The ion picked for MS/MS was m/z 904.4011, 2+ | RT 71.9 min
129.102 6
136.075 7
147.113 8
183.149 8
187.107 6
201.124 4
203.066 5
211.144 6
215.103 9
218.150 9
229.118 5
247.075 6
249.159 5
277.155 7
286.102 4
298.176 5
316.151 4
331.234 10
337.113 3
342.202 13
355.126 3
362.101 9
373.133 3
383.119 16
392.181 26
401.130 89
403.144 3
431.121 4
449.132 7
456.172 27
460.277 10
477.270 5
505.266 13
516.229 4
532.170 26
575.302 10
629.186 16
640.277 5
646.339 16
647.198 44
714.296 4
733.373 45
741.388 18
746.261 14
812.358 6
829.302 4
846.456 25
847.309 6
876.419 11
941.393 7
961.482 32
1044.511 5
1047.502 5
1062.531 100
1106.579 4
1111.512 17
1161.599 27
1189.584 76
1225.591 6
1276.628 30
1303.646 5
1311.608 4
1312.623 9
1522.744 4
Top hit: (pyro)-QSSDMDVTDLSADELAK 99%
Modified residues: cyclisation to pyroglutamate on the N-terminus; Calculated mass: 1806.7829 Da; Precursor mass error: +2.6 ppm; Share of listed intensity explained: 66%; Backbone bonds with an ion: 14 of 16; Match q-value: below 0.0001; Observed mass: 1806.788 Da
Annotation:
- y1-H2O, 129.102
- y1, 147.113
- int. DV-CO, 187.107
- y2-NH3, 201.124
- int. SD, 203.066
- int. DV, 215.103
- y2, 218.150
- int. DL, 229.118
- int. DM, 247.075
- b3, 286.102
- int. DVT, 316.151
- y3, 331.234
- int. DMD, 362.101
- a4, 373.133
- b4-H2O, 383.119
- b4, 401.130
- int. SADE, 403.144
- int. SDMD, 449.132
- y4, 460.277
- b5, 532.170
- y5, 575.302
- b6-H2O, 629.186
- y6, 646.339
- b6, 647.198
- y7, 733.373
- b7, 746.261
- b8-H2O, 829.302
- y8, 846.456
- b8, 847.309
- y9, 961.482
- y10-H2O, 1044.511
- y10, 1062.531
- y11, 1161.599
- y12, 1276.628
Looks chimeric with: YLDLLPTSYPPAETAR, charge 2, m/z 903.97; its peaks: b2 277.155, b3 392.181, b4 505.266, y7 741.388, y11 1189.584

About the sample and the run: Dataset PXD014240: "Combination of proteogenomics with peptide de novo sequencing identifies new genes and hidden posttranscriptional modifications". The sample derives from Sordaria macrospora. Sample conditions: strain: R19027 (wild type); genotype: wild type; genome: PRJNA391581; material: mycelium; time: 7 days; medium: BMM liquid medium; method: trypsin digestion, pH 8. The proteins were cleaved with trypsin.